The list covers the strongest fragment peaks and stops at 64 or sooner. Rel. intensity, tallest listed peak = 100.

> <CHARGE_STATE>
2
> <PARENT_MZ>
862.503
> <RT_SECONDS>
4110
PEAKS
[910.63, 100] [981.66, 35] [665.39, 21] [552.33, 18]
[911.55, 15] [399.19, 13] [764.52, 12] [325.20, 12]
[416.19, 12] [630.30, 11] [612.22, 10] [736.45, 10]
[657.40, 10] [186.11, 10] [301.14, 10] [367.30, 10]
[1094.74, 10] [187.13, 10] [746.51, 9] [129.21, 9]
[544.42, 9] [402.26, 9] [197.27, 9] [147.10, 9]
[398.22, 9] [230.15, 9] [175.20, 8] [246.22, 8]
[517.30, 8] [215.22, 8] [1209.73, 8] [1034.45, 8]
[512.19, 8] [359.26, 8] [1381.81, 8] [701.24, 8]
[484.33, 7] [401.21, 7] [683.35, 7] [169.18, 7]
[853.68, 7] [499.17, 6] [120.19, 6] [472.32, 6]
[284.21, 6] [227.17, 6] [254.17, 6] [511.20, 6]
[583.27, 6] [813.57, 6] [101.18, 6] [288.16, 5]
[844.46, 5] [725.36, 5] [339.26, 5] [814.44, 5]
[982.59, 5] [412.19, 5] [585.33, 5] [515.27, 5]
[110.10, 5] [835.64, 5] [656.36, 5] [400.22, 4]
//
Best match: ITQGDDLAPGVLK[+57.0215]IVK [70%]
Identified fragments:
910.63 → y8
981.66 → y9
325.20 → b3-H2O
630.30 → b6
612.22 → b6-H2O
657.40 → y5
1094.74 → y10
746.51 → y14-H2O(2+)
129.21 → y1-H2O
544.42 → y4
197.27 → b2-H2O
147.10 → y1
246.22 → y2
215.22 → b2
1209.73 → y11
359.26 → y3
1381.81 → y13
853.68 → prec-H2O(2+)
813.57 → y7
725.36 → b7-H2O
814.44 → b8
982.59 → y9 M+1
515.27 → b5
400.22 → b4

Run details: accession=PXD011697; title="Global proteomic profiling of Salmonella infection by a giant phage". The sample analysed here came from Salmonella phage SPN3US. Experimental condition: material: cells; medium: M9CA medium with glucose. Digestion of the proteins employed trypsin. Spectra were acquired on Orbitrap Fusion Lumos. Fragment m/z values are accurate only to about 0.5.